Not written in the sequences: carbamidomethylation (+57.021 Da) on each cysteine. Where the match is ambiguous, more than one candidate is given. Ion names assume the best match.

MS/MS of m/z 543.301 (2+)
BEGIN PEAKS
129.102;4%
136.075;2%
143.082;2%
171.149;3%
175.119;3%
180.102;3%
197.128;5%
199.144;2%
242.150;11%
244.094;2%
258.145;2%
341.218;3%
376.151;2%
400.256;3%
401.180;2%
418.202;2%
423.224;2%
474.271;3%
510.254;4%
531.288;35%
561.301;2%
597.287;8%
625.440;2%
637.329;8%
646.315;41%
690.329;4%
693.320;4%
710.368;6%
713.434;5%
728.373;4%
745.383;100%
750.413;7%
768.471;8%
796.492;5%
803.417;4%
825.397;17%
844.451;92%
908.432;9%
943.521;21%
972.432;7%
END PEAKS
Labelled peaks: y1 +R at 175.119 | y3 +NE at 418.202 | y4 +L at 531.288 | y5 +D at 646.315 | y6 +V at 745.383 | y7 +V at 844.451 | y8 +V at 943.521 | b2 +AA at 143.082 | b3 +V at 242.150 | b4 +V at 341.218 | y3-NH3 at 401.180 | int VV-CO at 171.149 | int VV at 199.144 | int NE at 244.094
Peptide call: AAVVVDLNER
Assignment confidence: 99%
Could also be: none found
Mods: none | Formula: C46H80N14O16 | Matched intensity: 71% | Cleavages seen: 7 of 9 | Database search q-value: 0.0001 | Protein match: Eukaryotic translation initiation factor 3 subunit C (CHLRE_04g217550v5, A0A2K3DTD5) | Protein's organism: Chlamydomonas reinhardtii | Stretches of unproven order: N8-E9
Probable second peptide in the scan: IM[Oxidation]DISSFEK, charge 2, m/z 543.26; its peaks: b3 at 376.151 | y3 at 423.224 | y4 at 510.254 | y5 at 597.287 | y6 at 710.368 | y7 at 825.397 | y8 at 972.432

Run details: The sample originates from Chlamydomonas reinhardtii. Sample details: material: cells, membrane-enriched pellet; treatment: control (UV-B blocked); time: 16 h; medium: High Salt Medium. Digestion was done with trypsin. Instrument used: Q Exactive HF.